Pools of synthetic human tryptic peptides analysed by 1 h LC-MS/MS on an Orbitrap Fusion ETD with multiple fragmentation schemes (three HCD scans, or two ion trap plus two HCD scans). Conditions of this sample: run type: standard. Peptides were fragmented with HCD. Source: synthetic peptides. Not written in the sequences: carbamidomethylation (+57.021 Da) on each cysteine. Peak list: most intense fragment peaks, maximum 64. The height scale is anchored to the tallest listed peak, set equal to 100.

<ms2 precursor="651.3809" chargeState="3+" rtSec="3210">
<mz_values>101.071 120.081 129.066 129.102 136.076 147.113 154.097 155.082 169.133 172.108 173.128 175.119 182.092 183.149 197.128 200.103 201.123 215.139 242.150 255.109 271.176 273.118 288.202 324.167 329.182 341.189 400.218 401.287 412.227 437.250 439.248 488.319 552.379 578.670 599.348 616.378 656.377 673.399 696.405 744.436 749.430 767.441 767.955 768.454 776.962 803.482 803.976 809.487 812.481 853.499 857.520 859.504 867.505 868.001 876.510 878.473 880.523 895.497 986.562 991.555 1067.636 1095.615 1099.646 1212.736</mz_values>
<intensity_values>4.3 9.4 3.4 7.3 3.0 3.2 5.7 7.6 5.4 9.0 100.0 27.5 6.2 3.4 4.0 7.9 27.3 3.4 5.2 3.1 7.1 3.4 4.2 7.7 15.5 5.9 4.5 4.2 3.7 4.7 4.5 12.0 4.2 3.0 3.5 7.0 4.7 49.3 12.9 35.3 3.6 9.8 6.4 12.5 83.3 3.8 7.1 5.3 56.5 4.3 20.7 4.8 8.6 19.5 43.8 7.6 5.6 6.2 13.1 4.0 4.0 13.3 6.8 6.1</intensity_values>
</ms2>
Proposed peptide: SLQAPSRLLELAGQSLLR 99%
Formula: C85H150N26O26; Theoretical neutral mass: 1951.1215 Da; Backbone bonds with an ion: 14 of 17; Order not shown by the fragments: S1-L2, P5-R7
Peak annotations: immonium Q (101.07); int(AG) (129.07); int(QA-CO) (172.11); a2 (173.13); y1 (175.12); int(QA) (200.10); b2 (201.12); int(LQ) (242.15); int(GQS-H2O) (255.11); y2-NH3 (271.18); int(GQS) (273.12); y2 (288.20); b3 (329.18); b4 (400.22); y3 (401.29); int(APSR) (412.23); y4 (488.32); y5-NH3 (599.35); y5 (616.38); y6-NH3 (656.38); y6 (673.40); int(PSRLLE) (696.41); y7 (744.44); y14-H2O++ (767.96); y14-NH3++ (768.45); y14++ (776.96); y15-H2O++ (803.48); y15++ (812.48); y8 (857.52); y16-H2O++ (867.51); y16-NH3++ (868.00); y16++ (876.51); y9 (986.56); b10 (1095.62); y10 (1099.65); y11 (1212.74)